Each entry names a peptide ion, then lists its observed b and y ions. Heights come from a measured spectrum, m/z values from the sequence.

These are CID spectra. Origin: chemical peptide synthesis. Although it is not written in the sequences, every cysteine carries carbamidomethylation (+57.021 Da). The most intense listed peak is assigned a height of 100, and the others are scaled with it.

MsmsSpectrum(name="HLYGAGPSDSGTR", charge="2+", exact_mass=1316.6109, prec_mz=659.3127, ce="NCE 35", peak_mz=[251.15, 414.21, 420.22, 471.24, 534.24, 535.25, 542.27, 590.78, 599.29, 719.33, 776.35, 847.39, 898.41, 904.41, 1067.48, 1180.56], height=[33, 8, 21, 3, 1, 2, 14, 4, 8, 13, 24, 7, 14, 41, 100, 7], ion=["b(2)", "b(3)", "y(4)", "b(4)", "y(11)^2", "y(5)", "b(5)", "y(12)^2", "b(6)", "y(7)", "y(8)", "y(9)", "b(9)", "y(10)", "y(11)", "y(12)"])

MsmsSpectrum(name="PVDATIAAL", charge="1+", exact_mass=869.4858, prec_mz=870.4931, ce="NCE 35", peak_mz=[312.16, 383.19, 484.24, 559.34, 597.32, 668.36, 674.37, 739.40], height=[15, 17, 19, 13, 26, 49, 2, 100], ion=["b(3)", "b(4)", "b(5)", "y(6)", "b(6)", "b(7)", "y(7)", "b(8)"])

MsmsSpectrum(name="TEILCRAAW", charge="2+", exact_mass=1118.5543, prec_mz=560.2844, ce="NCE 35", peak_mz=[205.10, 231.10, 276.13, 344.18, 347.17, 387.20, 422.72, 445.24, 457.27, 458.24, 503.27, 509.76, 617.30, 663.30, 773.40, 776.39, 844.43, 889.47, 915.47], height=[36, 36, 13, 25, 3, 1, 4, 23, 11, 14, 13, 1, 4, 40, 8, 45, 24, 45, 100], ion=["y(1)", "b(2)", "y(2)", "b(3)", "y(3)", "b(6)^2", "b(7)^2", "y(7)^2", "b(4)", "b(8)^2", "y(4)", "y(8)^2", "b(5)", "y(5)", "b(6)", "y(6)", "b(7)", "y(7)", "b(8)"])

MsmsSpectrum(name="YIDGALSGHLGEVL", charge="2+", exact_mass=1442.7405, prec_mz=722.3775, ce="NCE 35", peak_mz=[231.17, 277.15, 392.18, 417.23, 457.72, 514.26, 520.24, 530.32, 542.77, 584.30, 607.30, 633.32, 640.85, 656.83, 667.38, 811.43, 914.44, 924.51, 995.55, 1027.52, 1052.57, 1084.54, 1167.60, 1213.58, 1312.65], height=[4, 4, 5, 1, 2, 1, 10, 4, 2, 2, 40, 16, 2, 100, 3, 27, 5, 24, 4, 6, 7, 3, 26, 25, 3], ion=["y(2)", "b(2)", "b(3)", "y(4)", "b(9)^2", "b(10)^2", "b(5)", "y(5)", "b(11)^2", "y(12)^2", "b(12)^2", "b(6)", "y(13)^2", "b(13)^2", "y(6)", "y(8)", "b(9)", "y(9)", "y(10)", "b(10)", "y(11)", "b(11)", "y(12)", "b(12)", "b(13)"])

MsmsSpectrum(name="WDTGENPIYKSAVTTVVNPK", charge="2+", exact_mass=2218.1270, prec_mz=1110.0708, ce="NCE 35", peak_mz=[358.21, 403.16, 457.28, 556.35, 572.34, 589.23, 602.79, 657.39, 703.27, 710.41, 731.35, 758.44, 800.32, 815.96, 832.40, 857.51, 880.48, 881.94, 908.99, 913.41, 928.55, 931.47, 959.52, 988.49, 1015.58, 1017.03, 1037.02, 1076.47, 1143.67, 1204.56, 1291.60, 1306.74, 1362.63, 1419.82, 1461.70, 1516.87, 1562.75, 1630.92, 1663.80, 1762.86, 1861.93, 1975.98], height=[7, 1, 7, 5, 2, 4, 1, 6, 10, 1, 2, 15, 1, 18, 2, 10, 2, 4, 8, 7, 14, 6, 100, 9, 40, 18, 6, 11, 24, 5, 4, 24, 4, 3, 11, 42, 4, 8, 2, 9, 10, 13], ion=["y(3)", "b(3)", "y(4)", "y(5)", "y(11)^2", "b(5)", "b(10)^2", "y(6)", "b(6)", "y(13)^2", "b(13)^2", "y(7)", "b(7)", "y(15)^2", "b(15)^2", "y(8)", "y(16)^2", "b(16)^2", "y(17)^2", "b(8)", "y(9)", "b(17)^2", "y(18)^2", "b(18)^2", "y(10)", "y(19)^2", "b(19)^2", "b(9)", "y(11)", "b(10)", "b(11)", "y(12)", "b(12)", "y(13)", "b(13)", "y(14)", "b(14)", "y(15)", "b(15)", "b(16)", "b(17)", "b(18)"])

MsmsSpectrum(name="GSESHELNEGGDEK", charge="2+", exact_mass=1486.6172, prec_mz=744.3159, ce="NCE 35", peak_mz=[276.16, 391.18, 448.20, 495.72, 498.19, 505.23, 564.25, 606.74, 607.77, 627.24, 634.27, 671.26, 672.29, 715.81, 748.31, 854.36, 861.39, 983.41, 990.44, 1040.43, 1097.45, 1127.50, 1212.48, 1214.53, 1341.52, 1343.57], height=[33, 8, 11, 8, 28, 56, 64, 3, 75, 58, 31, 8, 25, 17, 3, 22, 81, 47, 100, 14, 14, 31, 94, 19, 31, 6], ion=["y(2)", "y(3)", "y(4)", "y(9)^2", "b(5)", "y(5)", "y(10)^2", "b(12)^2", "y(11)^2", "b(6)", "y(6)", "b(13)^2", "y(12)^2", "y(13)^2", "y(7)", "b(8)", "y(8)", "b(9)", "y(9)", "b(10)", "b(11)", "y(10)", "b(12)", "y(11)", "b(13)", "y(12)"])

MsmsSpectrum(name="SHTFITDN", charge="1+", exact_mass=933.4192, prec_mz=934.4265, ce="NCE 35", peak_mz=[326.15, 349.14, 462.22, 473.21, 586.30, 609.29, 687.35, 710.34, 802.37, 847.39], height=[6, 4, 3, 20, 69, 11, 28, 17, 100, 2], ion=["b(3)", "y(3)", "y(4)", "b(4)", "b(5)", "y(5)", "b(6)", "y(6)", "b(7)", "y(7)"])

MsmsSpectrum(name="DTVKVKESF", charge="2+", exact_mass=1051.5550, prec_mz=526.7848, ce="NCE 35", peak_mz=[166.09, 217.08, 253.12, 316.15, 369.21, 382.16, 400.73, 418.75, 444.25, 469.27, 510.26, 543.31, 609.32, 671.41, 737.42, 800.45, 836.49, 887.48], height=[19, 17, 29, 6, 13, 8, 6, 54, 46, 100, 42, 27, 71, 29, 83, 23, 27, 8], ion=["y(1)", "b(2)", "y(2)", "b(3)", "y(6)^2", "y(3)", "b(7)^2", "y(7)^2", "b(4)", "y(8)^2", "y(4)", "b(5)", "y(5)", "b(6)", "y(6)", "b(7)", "y(7)", "b(8)"])

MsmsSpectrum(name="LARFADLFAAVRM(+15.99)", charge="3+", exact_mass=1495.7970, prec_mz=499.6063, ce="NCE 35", peak_mz=[166.05, 171.12, 185.13, 211.12, 244.65, 246.63, 282.15, 322.15, 337.68, 341.23, 355.69, 394.23, 412.23, 421.22, 467.76, 488.30, 492.26, 503.28, 538.80, 559.34, 563.30, 578.79, 588.33, 656.85, 666.38, 674.36, 692.36, 710.37, 787.45, 934.51, 1005.55], height=[3, 7, 3, 2, 2, 2, 13, 12, 1, 5, 23, 15, 6, 54, 100, 6, 42, 2, 48, 4, 65, 3, 8, 3, 38, 8, 7, 25, 23, 9, 3], ion=["y(1)", "b(3)^2", "b(2)", "y(3)^2", "b(4)^2", "y(4)^2", "y(5)^2", "y(2)", "b(6)^2", "b(3)", "y(6)^2", "b(7)^2", "y(7)^2", "y(3)", "b(8)^2", "b(4)", "y(4)", "b(9)^2", "b(10)^2", "b(5)", "y(5)", "y(10)^2", "b(11)^2", "y(11)^2", "b(12)^2", "b(6)", "y(12)^2", "y(6)", "b(7)", "b(8)", "b(9)"])